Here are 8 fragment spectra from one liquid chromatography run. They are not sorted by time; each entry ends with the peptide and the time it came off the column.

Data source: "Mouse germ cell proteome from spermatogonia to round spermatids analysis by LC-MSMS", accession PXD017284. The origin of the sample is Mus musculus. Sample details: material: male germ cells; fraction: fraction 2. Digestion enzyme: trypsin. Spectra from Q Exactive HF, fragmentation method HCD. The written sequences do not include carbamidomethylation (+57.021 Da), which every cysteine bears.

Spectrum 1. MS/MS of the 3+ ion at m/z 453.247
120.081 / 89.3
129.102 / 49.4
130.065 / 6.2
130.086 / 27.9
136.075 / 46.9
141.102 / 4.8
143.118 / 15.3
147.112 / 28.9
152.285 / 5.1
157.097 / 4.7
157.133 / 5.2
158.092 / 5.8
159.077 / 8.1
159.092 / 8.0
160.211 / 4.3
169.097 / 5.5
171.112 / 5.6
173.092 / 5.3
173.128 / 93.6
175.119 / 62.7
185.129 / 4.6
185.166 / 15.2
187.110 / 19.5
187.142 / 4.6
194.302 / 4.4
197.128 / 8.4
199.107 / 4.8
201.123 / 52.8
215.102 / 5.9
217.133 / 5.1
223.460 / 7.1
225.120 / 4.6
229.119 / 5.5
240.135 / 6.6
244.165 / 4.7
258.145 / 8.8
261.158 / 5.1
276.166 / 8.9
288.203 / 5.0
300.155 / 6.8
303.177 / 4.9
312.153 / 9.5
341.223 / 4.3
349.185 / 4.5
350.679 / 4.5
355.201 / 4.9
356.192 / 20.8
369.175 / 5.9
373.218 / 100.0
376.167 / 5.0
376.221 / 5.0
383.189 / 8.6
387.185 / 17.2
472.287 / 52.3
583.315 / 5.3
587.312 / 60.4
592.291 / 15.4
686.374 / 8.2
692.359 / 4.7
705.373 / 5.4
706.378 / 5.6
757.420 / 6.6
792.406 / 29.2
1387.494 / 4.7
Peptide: SLADLTAVDVPTR (99%)
Fragment ions: internal AV-CO (143.118) | internal LA-CO (157.133) | y1-NH3 (158.092) | internal AV (171.112) | internal TA (173.092) | a2 (173.128) | y1 (175.119) | internal LA (185.129) | y3^2 (187.110) | internal VP (197.128) | internal PT (199.107) | b2 (201.123) | internal VD (215.102) | internal DL (229.119) | a3 (244.165) | y2 (276.166) | internal LAD (300.155) | internal DVP (312.153) | y3-NH3 (356.192) | b4-H2O (369.175) | y3 (373.218) | b4 (387.185) | y4 (472.287) | b6-H2O (583.315) | y5 (587.312) | y6 (686.374) | y7 (757.420)
tR = 61.4 min

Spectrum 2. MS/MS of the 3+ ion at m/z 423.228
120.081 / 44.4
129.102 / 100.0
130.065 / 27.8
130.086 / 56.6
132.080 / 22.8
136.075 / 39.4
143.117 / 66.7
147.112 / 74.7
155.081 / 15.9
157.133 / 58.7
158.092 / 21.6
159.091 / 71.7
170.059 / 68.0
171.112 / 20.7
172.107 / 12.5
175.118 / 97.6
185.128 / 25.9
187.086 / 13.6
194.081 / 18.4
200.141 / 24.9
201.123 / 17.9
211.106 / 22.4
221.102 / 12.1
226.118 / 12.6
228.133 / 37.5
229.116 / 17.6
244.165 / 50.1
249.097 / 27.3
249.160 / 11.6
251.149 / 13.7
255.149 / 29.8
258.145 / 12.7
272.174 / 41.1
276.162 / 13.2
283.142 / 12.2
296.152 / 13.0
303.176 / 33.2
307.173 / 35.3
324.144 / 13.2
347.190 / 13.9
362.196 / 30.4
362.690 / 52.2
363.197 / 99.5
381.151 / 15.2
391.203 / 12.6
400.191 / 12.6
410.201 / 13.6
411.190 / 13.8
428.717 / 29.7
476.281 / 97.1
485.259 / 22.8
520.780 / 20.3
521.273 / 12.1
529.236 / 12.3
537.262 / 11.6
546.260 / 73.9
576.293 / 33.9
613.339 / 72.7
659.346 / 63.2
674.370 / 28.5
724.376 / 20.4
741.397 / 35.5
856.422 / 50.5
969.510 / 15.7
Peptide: VQALDQHLSTR (99%)
Fragment ions: y1-NH3 (158.092) | y1 (175.118) | a2 (200.141) | b2-NH3 (211.106) | b2 (228.133) | y2 (276.162) | y5^2 (307.173) | y6-H2O^2 (362.196) | y6-NH3^2 (362.690) | y3 (363.197) | internal DQH (381.151) | y7^2 (428.717) | y4 (476.281) | y8^2 (485.259) | y9^2 (520.780) | y10-NH3^2 (576.293) | y5 (613.339) | y6-NH3 (724.376) | y6 (741.397) | y7 (856.422) | y8 (969.510)
tR = 27.0 min

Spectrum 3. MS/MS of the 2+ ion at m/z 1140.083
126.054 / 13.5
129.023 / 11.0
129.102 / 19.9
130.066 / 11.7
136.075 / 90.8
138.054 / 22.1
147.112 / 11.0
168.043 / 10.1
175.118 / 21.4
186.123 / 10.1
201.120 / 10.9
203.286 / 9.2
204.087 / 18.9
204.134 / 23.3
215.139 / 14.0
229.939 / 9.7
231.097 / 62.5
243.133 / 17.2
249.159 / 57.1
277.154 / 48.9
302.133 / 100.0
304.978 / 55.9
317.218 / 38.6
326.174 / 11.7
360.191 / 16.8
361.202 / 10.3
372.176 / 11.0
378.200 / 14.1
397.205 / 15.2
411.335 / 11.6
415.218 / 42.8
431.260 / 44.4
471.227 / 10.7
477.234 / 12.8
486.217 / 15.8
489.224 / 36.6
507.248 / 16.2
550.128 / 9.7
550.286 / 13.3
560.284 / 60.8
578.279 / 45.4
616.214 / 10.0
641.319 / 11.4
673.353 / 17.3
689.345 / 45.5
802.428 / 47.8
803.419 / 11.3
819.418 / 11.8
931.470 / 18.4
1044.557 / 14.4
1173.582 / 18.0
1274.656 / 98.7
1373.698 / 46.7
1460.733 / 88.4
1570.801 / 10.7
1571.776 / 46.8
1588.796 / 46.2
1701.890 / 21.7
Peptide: YLTEALQSVTELELEENLGK (99%)
Fragment ions: y1-H2O (129.102) | imm(Y) (136.075) | y1 (147.112) | y2-H2O (186.123) | y2 (204.134) | internal LT (215.139) | internal TE (231.097) | internal EL (243.133) | a2 (249.159) | b2 (277.154) | internal TEA (302.133) | y3 (317.218) | b3-H2O (360.191) | internal ELE (372.176) | b3 (378.200) | internal LTEA (415.218) | y4 (431.260) | internal LEEN (486.217) | b4 (507.248) | a5 (550.286) | b5 (578.279) | b6-H2O (673.353) | y6 (689.345) | y7 (802.428) | b7 (819.418) | y8 (931.470) | y9 (1044.557) | y10 (1173.582) | y11 (1274.656) | y12 (1373.698) | y13 (1460.733) | y14-H2O (1570.801) | y14-NH3 (1571.776) | y14 (1588.796) | y15 (1701.890)
tR = 81.7 min

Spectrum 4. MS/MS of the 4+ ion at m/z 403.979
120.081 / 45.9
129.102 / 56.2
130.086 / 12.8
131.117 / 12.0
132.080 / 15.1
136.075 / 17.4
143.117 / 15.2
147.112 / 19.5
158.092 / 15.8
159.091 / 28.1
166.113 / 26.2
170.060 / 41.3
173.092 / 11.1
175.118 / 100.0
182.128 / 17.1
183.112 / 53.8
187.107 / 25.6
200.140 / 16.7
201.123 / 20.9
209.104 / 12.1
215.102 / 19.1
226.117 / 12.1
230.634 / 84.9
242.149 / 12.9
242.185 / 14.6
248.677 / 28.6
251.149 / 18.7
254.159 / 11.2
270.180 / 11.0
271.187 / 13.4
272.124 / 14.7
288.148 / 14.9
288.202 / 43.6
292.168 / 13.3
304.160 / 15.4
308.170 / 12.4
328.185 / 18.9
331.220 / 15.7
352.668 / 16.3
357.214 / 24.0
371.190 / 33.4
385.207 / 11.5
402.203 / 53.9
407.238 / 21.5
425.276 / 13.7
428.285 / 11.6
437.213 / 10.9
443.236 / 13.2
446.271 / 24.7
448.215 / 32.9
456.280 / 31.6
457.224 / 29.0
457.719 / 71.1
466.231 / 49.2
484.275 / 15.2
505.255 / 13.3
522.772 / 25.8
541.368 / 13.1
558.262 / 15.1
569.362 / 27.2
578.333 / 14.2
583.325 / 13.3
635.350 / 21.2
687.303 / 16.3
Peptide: LKDVLLQVEDERR (99%)
Fragment ions: y1-NH3 (158.092) | y2^2 (166.113) | y1 (175.118) | internal DV-CO (187.107) | internal DV (215.102) | y3^2 (230.634) | internal LQ (242.149) | b2 (242.185) | y4^2 (288.148) | internal DVL (328.185) | y2 (331.220) | y5^2 (352.668) | b3 (357.214) | y6^2 (402.203) | a4 (428.285) | y3-NH3 (443.236) | b4 (456.280) | y7-H2O^2 (457.224) | y7-NH3^2 (457.719) | y7^2 (466.231) | y8^2 (522.772) | a5 (541.368) | y4-NH3 (558.262) | b5 (569.362) | y5-NH3 (687.303)
tR = 47.5 min

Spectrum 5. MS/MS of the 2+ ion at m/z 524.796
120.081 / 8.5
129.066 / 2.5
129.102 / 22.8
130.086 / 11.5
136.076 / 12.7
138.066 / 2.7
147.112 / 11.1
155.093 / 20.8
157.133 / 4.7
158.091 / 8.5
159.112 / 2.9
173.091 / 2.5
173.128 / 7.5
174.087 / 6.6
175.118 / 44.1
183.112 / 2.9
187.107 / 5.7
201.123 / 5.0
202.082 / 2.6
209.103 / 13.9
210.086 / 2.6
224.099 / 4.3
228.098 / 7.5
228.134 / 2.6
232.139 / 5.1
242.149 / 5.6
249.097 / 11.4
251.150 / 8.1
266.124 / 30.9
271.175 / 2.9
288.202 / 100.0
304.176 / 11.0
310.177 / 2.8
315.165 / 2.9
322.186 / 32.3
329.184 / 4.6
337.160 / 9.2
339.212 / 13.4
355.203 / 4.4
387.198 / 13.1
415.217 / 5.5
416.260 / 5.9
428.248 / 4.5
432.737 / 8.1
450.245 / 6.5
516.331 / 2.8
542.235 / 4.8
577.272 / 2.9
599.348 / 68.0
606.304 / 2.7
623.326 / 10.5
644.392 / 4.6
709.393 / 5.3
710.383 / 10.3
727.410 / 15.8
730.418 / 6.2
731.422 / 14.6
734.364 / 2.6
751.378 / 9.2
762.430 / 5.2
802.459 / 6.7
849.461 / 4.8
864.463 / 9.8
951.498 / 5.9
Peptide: LAHQPVDLR (99%)
Fragment ions: a2 (157.133) | y1-NH3 (158.091) | y1 (175.118) | internal AH (209.103) | internal HQ (266.124) | y2-NH3 (271.175) | y2 (288.202) | b3-H2O (304.176) | b3 (322.186) | internal AHQ (337.160) | y6-H2O^2 (355.203) | y7^2 (432.737) | b4 (450.245) | y5 (599.348) | y6-H2O (709.393) | y6-NH3 (710.383) | y6 (727.410) | y7 (864.463)
tR = 25.2 min

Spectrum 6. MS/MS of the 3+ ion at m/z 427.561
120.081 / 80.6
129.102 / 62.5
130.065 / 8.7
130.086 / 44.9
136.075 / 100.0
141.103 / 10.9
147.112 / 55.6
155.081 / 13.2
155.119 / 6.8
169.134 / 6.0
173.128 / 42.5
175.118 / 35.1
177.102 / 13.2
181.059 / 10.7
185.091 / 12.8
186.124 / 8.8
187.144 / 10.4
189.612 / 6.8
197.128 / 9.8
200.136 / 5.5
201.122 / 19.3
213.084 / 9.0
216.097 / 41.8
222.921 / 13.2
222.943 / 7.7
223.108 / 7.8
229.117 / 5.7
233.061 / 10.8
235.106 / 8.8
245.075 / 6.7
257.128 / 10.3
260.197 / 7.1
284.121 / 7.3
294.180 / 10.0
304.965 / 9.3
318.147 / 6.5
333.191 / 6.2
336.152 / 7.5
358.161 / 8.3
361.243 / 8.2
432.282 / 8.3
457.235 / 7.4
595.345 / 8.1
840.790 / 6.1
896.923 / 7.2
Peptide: SQIDELYATIK (99%)
Fragment ions: y1-H2O (129.102) | y1-NH3 (130.086) | imm(Y) (136.075) | y1 (147.112) | b2 (216.097) | y2 (260.197) | internal YAT-H2O (318.147) | internal YAT (336.152) | internal IDE (358.161) | y3 (361.243) | y4 (432.282) | y5 (595.345)
tR = 64.0 min

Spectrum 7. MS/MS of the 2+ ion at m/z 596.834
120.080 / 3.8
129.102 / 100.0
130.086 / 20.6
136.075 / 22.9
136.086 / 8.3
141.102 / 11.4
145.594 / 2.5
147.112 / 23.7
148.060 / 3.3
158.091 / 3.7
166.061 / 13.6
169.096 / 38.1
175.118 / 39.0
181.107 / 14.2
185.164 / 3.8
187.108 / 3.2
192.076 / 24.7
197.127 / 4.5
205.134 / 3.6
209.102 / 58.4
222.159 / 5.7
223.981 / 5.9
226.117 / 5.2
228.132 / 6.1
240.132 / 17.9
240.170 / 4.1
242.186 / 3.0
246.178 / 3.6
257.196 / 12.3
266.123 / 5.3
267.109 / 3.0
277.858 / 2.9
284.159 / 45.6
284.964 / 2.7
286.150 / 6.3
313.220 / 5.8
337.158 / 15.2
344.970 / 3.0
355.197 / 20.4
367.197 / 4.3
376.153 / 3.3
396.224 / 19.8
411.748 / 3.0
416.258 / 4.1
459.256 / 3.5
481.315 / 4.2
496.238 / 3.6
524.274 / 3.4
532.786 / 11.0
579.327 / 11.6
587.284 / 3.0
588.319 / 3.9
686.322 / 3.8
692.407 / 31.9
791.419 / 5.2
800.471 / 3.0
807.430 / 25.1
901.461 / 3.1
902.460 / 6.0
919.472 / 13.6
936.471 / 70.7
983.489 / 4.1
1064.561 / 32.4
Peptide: KKEDLYLQR (99%)
Fragment ions: imm(Y) (136.075) | y1-NH3 (158.091) | y1 (175.118) | b2-NH3 (240.170) | b2 (257.196) | y2-NH3 (286.150) | y3 (416.258) | y8-NH3^2 (524.274) | y8^2 (532.786) | y4 (579.327) | p-NH3^2 (588.319) | y5 (692.407) | y6 (807.430) | y7 (936.471) | y8 (1064.561)
tR = 21.3 min

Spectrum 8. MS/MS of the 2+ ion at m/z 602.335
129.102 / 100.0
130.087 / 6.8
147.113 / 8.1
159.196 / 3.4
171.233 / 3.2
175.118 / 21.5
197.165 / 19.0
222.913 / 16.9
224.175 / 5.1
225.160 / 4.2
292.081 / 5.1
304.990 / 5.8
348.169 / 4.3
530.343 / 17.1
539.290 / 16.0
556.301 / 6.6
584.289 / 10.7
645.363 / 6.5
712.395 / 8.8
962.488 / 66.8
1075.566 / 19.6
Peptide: KISTEDINKR (99%)
Fragment ions: y1 (175.118) | b2-H2O (224.175) | b2-NH3 (225.160) | y4 (530.343) | y5 (645.363) | y8 (962.488) | y9 (1075.566)
tR = 16.2 min